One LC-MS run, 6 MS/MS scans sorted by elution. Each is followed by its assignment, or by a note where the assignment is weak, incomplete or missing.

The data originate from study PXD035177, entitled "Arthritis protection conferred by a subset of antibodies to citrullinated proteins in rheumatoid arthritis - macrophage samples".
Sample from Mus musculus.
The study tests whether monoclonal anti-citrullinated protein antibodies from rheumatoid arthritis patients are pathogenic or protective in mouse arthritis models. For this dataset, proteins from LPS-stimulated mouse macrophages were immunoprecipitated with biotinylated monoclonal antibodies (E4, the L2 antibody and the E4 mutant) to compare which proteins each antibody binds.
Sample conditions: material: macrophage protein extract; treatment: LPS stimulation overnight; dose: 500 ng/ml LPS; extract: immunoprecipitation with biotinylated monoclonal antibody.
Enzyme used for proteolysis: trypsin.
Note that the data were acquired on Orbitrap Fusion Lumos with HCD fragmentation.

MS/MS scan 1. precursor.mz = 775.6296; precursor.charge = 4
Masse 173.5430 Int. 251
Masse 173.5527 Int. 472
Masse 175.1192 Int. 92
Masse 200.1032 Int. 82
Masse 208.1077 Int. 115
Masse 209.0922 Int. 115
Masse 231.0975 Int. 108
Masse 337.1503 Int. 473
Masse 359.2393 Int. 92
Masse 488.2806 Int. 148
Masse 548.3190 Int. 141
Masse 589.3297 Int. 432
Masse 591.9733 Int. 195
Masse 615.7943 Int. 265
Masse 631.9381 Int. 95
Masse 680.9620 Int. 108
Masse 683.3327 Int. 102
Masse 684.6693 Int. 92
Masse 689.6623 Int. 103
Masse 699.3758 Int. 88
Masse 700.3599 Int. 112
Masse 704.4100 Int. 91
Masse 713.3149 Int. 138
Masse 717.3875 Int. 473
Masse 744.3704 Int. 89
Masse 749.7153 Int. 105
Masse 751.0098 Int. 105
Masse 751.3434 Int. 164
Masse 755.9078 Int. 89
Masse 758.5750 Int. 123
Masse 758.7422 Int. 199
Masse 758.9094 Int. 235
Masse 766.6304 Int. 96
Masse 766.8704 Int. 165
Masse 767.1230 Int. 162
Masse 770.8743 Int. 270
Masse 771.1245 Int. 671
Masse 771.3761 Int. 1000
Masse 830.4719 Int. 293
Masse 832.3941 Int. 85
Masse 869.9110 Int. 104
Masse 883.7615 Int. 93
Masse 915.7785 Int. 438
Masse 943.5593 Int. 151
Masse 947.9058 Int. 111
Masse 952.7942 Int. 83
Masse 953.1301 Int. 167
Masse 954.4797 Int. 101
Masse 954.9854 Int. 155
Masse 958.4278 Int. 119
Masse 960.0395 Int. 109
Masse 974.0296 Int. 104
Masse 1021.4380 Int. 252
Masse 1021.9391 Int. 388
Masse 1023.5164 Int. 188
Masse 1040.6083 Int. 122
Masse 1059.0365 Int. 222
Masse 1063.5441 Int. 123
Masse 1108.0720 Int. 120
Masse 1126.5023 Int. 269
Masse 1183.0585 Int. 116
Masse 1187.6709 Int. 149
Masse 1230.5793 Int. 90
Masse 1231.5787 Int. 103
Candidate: QPQPC(+57.02)C(+57.02)LVAHNGDRYDFPLLQTELAR picked at isotope +1 [very likely]
Protein's organism: Mus musculus
Identified fragments:
m/z 175.1192: y1
m/z 208.1077: b2-H2O
m/z 209.0922: b2-NH3
m/z 231.0975: internal-TE
m/z 337.1503: b3-NH3
m/z 359.2393: y3
m/z 488.2806: y4
m/z 589.3297: y5
m/z 699.3758: y6-H2O
m/z 700.3599: y6-NH3
m/z 717.3875: y6
m/z 770.8743: parent-H2O^4
m/z 771.1245: parent-NH3^4
m/z 771.3761: parent-NH3^4 13C
m/z 830.4719: y7
m/z 915.7785: y23^3
m/z 943.5593: y8
m/z 947.9058: b16-NH3^2
m/z 954.4797: y16^2
m/z 954.9854: y16^2 13C
m/z 1021.4380: b17-NH3^2
m/z 1021.9391: b17-NH3^2 13C
m/z 1040.6083: y9
m/z 1108.0720: y19^2
m/z 1126.5023: b19-NH3^2
m/z 1183.0585: b20-NH3^2
m/z 1187.6709: y10

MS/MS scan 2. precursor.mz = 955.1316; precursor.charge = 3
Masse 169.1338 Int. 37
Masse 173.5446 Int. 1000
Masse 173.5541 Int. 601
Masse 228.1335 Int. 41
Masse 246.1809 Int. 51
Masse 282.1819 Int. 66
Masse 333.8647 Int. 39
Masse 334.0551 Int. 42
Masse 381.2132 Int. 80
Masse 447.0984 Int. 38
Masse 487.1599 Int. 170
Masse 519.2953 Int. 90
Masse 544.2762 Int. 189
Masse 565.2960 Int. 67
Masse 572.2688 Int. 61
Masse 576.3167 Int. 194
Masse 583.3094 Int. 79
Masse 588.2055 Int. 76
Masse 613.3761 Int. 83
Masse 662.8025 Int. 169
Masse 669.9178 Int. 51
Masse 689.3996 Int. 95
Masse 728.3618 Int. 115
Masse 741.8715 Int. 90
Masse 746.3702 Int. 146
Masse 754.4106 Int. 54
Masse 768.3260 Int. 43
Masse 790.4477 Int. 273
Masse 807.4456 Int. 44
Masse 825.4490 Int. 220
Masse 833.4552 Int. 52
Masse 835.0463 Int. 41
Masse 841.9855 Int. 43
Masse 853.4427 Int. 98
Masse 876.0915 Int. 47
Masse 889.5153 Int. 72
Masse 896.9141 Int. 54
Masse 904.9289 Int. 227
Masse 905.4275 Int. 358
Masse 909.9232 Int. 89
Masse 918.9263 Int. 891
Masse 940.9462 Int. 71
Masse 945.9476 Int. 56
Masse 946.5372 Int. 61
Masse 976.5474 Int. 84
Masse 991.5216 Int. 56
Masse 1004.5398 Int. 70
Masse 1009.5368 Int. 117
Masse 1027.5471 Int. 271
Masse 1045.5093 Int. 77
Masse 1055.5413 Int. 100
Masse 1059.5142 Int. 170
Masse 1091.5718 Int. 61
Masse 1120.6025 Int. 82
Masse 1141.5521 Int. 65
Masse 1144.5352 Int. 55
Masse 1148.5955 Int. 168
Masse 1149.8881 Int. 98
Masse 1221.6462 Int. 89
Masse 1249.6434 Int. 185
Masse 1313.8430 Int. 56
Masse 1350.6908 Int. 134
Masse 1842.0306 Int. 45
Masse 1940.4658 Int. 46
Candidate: TTPPSVYPLAPGC(+57.02)GDTTGS(+27.99)SVTLGC(+57.02)LVK [toss-up] or TTPPSVYPLAPGC(+57.02)GDTTGSS(+27.99)VTLGC(+57.02)LVK [toss-up]
Same sequence; the site is what is uncertain.
Identified fragments under the best match:
m/z 246.1809: y2
m/z 282.1819: internal-PLA
m/z 381.2132: internal-PPSV
m/z 487.1599: internal-PGC(+57.02)GD
m/z 519.2953: y4
m/z 544.2762: internal-PPSVY
m/z 565.2960: b6-H2O
m/z 576.3167: y5
m/z 583.3094: b6
m/z 588.2055: internal-PGC(+57.02)GDT
m/z 689.3996: y6
m/z 728.3618: b7-H2O
m/z 746.3702: b7
m/z 790.4477: y7
m/z 889.5153: y8
m/z 909.9232: y18-H2O^2
m/z 918.9263: y18^2
m/z 976.5474: y9
m/z 1009.5368: b10-H2O
m/z 1027.5471: b10
m/z 1059.5142: y21^2
m/z 1091.5718: y10
m/z 1148.5955: y11
m/z 1249.6434: y12
m/z 1350.6908: y13

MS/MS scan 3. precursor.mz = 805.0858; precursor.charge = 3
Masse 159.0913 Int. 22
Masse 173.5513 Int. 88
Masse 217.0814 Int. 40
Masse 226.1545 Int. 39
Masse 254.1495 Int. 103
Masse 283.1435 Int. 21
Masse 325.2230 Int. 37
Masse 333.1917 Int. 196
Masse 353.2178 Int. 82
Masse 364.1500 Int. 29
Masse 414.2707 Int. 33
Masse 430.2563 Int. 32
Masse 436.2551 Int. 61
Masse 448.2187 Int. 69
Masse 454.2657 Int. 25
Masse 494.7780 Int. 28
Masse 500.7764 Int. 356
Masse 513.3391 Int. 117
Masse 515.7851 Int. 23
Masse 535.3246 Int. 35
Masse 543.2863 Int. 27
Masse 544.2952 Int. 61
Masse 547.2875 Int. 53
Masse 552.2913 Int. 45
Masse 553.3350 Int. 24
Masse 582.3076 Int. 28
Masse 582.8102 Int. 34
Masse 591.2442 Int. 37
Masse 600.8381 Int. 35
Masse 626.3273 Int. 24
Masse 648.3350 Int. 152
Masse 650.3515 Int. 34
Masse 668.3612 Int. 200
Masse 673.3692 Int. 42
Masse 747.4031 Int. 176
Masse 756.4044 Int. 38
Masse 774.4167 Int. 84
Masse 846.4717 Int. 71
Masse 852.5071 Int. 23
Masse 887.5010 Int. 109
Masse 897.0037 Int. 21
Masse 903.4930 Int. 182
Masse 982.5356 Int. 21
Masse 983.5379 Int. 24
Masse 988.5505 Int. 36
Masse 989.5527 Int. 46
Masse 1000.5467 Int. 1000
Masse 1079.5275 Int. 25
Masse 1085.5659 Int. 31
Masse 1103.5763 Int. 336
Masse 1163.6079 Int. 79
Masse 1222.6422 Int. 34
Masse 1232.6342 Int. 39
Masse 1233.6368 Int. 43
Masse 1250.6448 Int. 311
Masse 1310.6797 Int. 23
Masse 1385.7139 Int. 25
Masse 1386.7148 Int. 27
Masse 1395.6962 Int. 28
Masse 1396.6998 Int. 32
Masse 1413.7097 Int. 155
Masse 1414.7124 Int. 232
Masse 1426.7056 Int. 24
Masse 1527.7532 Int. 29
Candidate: KATLVC(+57.02)TITDFYPGVVTVDWK [near certain]
Identified fragments:
m/z 159.0913: imm. W
m/z 217.0814: internal-TD
m/z 254.1495: internal-PGV
m/z 333.1917: y2
m/z 353.2178: internal-PGVV
m/z 364.1500: internal-TDF
m/z 414.2707: b4
m/z 448.2187: y3
m/z 454.2657: internal-PGVVT
m/z 494.7780: b9^2
m/z 500.7764: y9^2
m/z 513.3391: b5
m/z 543.2863: b10-H2O^2
m/z 547.2875: y4
m/z 552.2913: b10^2
m/z 553.3350: internal-PGVVTV
m/z 582.3076: y10^2
m/z 582.8102: y10^2 13C
m/z 648.3350: y5
m/z 673.3692: b6
m/z 747.4031: y6
m/z 756.4044: b7-H2O
m/z 774.4167: b7
m/z 846.4717: y7
m/z 887.5010: b8
m/z 903.4930: y8
m/z 982.5356: y9-H2O
m/z 983.5379: y9-H2O 13C
m/z 988.5505: b9
m/z 1000.5467: y9
m/z 1085.5659: b10-H2O
m/z 1103.5763: b10
m/z 1163.6079: y10
m/z 1222.6422: a11
m/z 1232.6342: b11-H2O
m/z 1233.6368: b11-H2O 13C
m/z 1250.6448: b11
m/z 1310.6797: y11
m/z 1385.7139: a12
m/z 1386.7148: a12 13C
m/z 1395.6962: b12-H2O
m/z 1396.6998: b12-H2O 13C
m/z 1413.7097: b12
m/z 1414.7124: b12 13C

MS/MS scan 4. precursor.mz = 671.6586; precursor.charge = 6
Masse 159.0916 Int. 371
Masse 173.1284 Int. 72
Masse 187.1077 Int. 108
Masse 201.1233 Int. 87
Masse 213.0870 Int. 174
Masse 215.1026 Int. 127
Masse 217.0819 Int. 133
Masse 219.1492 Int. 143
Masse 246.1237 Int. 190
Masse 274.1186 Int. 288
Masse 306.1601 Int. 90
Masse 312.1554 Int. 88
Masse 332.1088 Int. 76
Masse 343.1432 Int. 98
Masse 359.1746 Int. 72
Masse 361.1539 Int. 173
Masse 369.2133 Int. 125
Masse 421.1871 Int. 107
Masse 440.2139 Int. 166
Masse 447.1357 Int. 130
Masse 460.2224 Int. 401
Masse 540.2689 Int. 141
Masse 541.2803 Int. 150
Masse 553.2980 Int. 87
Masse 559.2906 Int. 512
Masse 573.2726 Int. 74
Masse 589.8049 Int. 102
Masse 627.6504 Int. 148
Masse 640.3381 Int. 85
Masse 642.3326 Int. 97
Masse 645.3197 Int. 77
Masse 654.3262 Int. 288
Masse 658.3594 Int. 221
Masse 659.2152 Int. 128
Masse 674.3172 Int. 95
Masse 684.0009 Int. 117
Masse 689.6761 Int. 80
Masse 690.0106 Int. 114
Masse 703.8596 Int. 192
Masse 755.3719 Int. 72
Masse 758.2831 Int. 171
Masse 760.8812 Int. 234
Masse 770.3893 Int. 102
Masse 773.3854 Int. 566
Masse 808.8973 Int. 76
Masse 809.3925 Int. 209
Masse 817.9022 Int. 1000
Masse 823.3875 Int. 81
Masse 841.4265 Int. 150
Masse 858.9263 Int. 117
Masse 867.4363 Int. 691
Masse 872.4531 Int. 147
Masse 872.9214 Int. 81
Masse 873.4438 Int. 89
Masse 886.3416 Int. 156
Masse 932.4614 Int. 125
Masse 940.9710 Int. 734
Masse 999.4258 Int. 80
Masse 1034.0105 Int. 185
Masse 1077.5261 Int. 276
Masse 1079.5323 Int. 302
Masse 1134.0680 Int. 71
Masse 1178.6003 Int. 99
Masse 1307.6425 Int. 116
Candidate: VTC(+57.02)VVVDVSEDDPDVQISWFVNNVEVHTAQTQTHR picked at isotope +1 [near certain]
Identified fragments:
m/z 159.0916: imm. W
m/z 173.1284: a2
m/z 187.1077: internal-VS
m/z 201.1233: b2
m/z 213.0870: internal-DP
m/z 215.1026: internal-VD
m/z 217.0819: internal-SE
m/z 246.1237: internal-SW-CO
m/z 274.1186: internal-SW
m/z 312.1554: internal-PDV
m/z 332.1088: internal-SED
m/z 343.1432: b3-H2O
m/z 359.1746: internal-C(+57.02)VV
m/z 361.1539: b3
m/z 421.1871: internal-SWF
m/z 440.2139: internal-PDVQ
m/z 447.1357: internal-SEDD
m/z 460.2224: b4
m/z 540.2689: y9^2
m/z 541.2803: y4
m/z 553.2980: internal-PDVQI
m/z 559.2906: b5
m/z 589.8049: y10^2
m/z 627.6504: y16^3
m/z 642.3326: y5
m/z 645.3197: y11-H2O^2
m/z 654.3262: y11^2
m/z 658.3594: b6
m/z 689.6761: y17^3
m/z 690.0106: y17^3 13C
m/z 703.8596: y12^2
m/z 755.3719: b7-H2O
m/z 760.8812: y13^2
m/z 770.3893: y6
m/z 773.3854: b7
m/z 808.8973: y14-H2O^2
m/z 809.3925: y14-NH3^2
m/z 817.9022: y14^2
m/z 841.4265: y7
m/z 858.9263: y15-NH3^2
m/z 867.4363: y15^2
m/z 872.4531: b8
m/z 932.4614: y16-NH3^2
m/z 940.9710: y16^2
m/z 1034.0105: y17^2
m/z 1077.5261: y18^2
m/z 1079.5323: y9
m/z 1134.0680: y19^2
m/z 1178.6003: y10
m/z 1307.6425: y11

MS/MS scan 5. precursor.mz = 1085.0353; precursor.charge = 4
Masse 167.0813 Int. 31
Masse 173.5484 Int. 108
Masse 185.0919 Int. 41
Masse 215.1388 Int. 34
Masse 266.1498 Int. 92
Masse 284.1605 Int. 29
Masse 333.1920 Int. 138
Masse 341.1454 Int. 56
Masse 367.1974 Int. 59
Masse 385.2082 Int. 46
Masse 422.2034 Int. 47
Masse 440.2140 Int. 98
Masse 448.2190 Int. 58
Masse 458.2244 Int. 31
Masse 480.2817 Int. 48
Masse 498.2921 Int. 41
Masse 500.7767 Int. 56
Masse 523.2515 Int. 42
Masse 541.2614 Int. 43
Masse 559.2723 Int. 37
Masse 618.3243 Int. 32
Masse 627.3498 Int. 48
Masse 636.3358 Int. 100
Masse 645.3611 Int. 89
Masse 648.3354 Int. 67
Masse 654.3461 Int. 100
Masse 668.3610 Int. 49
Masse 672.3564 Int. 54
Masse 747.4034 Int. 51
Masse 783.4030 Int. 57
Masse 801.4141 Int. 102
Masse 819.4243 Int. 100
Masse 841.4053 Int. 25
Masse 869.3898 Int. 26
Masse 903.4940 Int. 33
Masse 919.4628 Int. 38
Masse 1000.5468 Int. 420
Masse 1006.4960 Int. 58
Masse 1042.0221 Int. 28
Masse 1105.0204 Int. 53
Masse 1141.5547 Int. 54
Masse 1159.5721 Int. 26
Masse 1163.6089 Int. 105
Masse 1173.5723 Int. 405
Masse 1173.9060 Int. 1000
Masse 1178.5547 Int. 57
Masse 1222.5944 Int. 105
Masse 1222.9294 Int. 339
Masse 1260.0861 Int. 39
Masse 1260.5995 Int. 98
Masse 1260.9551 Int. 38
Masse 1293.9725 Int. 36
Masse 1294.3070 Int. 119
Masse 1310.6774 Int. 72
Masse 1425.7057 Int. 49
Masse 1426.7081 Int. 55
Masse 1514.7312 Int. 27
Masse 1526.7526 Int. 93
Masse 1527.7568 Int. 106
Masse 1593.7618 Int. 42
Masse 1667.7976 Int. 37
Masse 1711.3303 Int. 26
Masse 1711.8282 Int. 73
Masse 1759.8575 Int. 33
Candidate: SSPSVTLFPPSSEELETNKATLVC(+57.02)TITDFYPGVVTVDWK, carrying a sodium ion in place of a proton (+21.982 Da) at an undetermined site [toss-up]
Identified fragments:
m/z 167.0813: internal-SP-H2O
m/z 185.0919: internal-SP
m/z 215.1388: internal-TL
m/z 266.1498: internal-PSV-H2O
m/z 284.1605: internal-PSV
m/z 333.1920: y2
m/z 341.1454: b4-H2O
m/z 385.2082: internal-PSVT
m/z 440.2140: b5-H2O
m/z 448.2190: y3
m/z 458.2244: b5
m/z 498.2921: internal-PSVTL
m/z 500.7767: y9^2
m/z 541.2614: b6-H2O
m/z 559.2723: b6
m/z 645.3611: internal-PSVTLF
m/z 648.3354: y5
m/z 654.3461: b7-H2O
m/z 672.3564: b7
m/z 747.4034: y6
m/z 801.4141: b8-H2O
m/z 819.4243: b8
m/z 903.4940: y8
m/z 1000.5468: y9
m/z 1163.6089: y10
m/z 1173.5723: y31^3
m/z 1173.9060: y31^3 13C
m/z 1222.5944: y32^3
m/z 1222.9294: y32^3 13C
m/z 1293.9725: y34^3
m/z 1294.3070: y34^3 13C
m/z 1310.6774: y11
m/z 1425.7057: y12
m/z 1426.7081: y12 13C
m/z 1526.7526: y13
m/z 1527.7568: y13 13C
m/z 1711.3303: y30^2
m/z 1711.8282: y30^2 13C
m/z 1759.8575: y31^2

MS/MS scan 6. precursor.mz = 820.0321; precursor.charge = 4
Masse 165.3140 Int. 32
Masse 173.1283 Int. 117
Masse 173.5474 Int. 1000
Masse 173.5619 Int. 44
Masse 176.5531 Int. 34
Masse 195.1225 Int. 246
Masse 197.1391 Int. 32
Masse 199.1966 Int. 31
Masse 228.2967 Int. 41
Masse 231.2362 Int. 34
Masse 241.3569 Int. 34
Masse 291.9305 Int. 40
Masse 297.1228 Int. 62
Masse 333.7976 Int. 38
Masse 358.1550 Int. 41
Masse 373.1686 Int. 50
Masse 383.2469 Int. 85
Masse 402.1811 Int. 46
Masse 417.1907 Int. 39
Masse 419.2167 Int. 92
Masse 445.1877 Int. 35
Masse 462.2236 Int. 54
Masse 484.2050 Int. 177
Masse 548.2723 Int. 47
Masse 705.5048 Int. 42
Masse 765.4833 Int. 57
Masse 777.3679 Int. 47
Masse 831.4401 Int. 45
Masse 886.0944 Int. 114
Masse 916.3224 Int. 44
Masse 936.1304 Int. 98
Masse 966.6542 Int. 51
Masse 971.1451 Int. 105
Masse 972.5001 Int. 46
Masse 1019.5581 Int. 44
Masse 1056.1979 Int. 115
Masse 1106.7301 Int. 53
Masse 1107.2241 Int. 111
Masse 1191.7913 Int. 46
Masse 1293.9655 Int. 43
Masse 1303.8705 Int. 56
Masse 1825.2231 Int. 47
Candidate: SLPVLTIVAAVTGIAVAAIVIILVSLVYLKKK picked at isotope +1 [toss-up]
Identified fragments:
m/z 173.1283: a2
m/z 886.0944: y16^2
m/z 971.1451: y18^2
m/z 1056.1979: y20^2
m/z 1106.7301: y21^2
m/z 1107.2241: y21^2 13C
m/z 1303.8705: y11